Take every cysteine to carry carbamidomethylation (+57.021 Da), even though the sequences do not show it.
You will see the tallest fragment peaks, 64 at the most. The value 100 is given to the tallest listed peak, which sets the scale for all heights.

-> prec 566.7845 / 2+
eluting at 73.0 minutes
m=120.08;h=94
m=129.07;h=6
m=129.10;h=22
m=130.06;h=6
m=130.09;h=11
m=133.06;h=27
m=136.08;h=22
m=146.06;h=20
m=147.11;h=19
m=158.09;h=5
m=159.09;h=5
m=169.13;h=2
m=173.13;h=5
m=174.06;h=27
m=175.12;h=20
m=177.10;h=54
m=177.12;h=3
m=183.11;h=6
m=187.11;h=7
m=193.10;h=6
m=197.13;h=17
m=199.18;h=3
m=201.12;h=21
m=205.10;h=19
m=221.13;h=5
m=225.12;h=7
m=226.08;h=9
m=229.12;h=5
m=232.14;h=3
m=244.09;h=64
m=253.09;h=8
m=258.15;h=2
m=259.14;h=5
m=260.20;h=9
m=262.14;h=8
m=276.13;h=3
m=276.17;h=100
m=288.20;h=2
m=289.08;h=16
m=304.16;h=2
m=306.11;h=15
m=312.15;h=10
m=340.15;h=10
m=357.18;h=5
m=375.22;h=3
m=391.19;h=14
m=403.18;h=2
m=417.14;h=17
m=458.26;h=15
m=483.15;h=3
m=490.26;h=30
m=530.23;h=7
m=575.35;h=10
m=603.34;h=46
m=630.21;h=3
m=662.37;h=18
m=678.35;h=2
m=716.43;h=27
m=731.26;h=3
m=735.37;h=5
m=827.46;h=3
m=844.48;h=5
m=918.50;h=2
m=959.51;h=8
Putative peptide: (ac)-MDQLIVDTR
ID confidence: 0.99
PTMs: acetylation on the N-terminus
Formula: C47H81N13O17S
Calculated mass: 1131.5594 Da
Error: -4.4 ppm
Backbone bonds with an ion: 8 of 8
Order not shown by the fragments: none
What each peak is: 146.06 -> a1, 158.09 -> y1-NH3, 174.06 -> b1, 175.12 -> y1, 259.14 -> y2-NH3, 276.17 -> y2, 289.08 -> b2, 357.18 -> internal DQL, 391.19 -> y3, 417.14 -> b3, 490.26 -> y4, 530.23 -> b4, 603.34 -> y5, 716.43 -> y6, 827.46 -> y7-NH3, 844.48 -> y7, 959.51 -> y8

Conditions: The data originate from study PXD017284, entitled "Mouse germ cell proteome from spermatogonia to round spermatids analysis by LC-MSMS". The biological source of the sample is Mus musculus. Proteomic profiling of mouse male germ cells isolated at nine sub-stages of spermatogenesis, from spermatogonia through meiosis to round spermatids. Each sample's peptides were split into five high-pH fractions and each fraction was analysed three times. Peptides were generated by digestion with trypsin. Peptides were fragmented with HCD and the spectra were recorded on Q Exactive HF.